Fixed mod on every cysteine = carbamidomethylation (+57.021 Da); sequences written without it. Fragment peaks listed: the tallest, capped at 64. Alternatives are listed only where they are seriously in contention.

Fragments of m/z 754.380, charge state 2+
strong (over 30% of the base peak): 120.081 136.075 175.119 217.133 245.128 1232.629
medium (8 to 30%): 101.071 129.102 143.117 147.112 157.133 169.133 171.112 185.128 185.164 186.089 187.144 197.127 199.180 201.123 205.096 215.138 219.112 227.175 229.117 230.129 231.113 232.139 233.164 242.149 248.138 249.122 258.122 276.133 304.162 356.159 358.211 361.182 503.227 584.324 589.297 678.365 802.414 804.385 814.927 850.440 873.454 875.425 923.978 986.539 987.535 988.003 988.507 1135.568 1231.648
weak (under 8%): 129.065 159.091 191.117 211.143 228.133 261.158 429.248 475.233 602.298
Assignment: QFPFLASIQ[Deamidated]NQ[Deamidated]GR
Chance of being right: 60%
Not ruled out: QFPFLASIQN[Deamidated]Q[Deamidated]GR (confidence 35%)
Interpreted peaks (first sequence): imm(F) at 120.081; y1 at 175.119; y11 at 1232.629; y9 at 988.507; a2 at 248.138; y8 at 875.425; y3 at 361.182; y7 at 804.385; internal PFL at 358.211; a1 at 101.071; b3-NH3 at 356.159; y2 at 232.139; b2-H2O at 258.122; y10 at 1135.568; b4-NH3 at 503.227; b2 at 276.133; y4 at 475.233; internal PFLA at 429.248

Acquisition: Sample details: organism: Homo sapiens; material: dental calculus; extract: EDTA demineralization, FASP tryptic digest. Enzyme: trypsin. The instrument in this experiment was Q Exactive HF.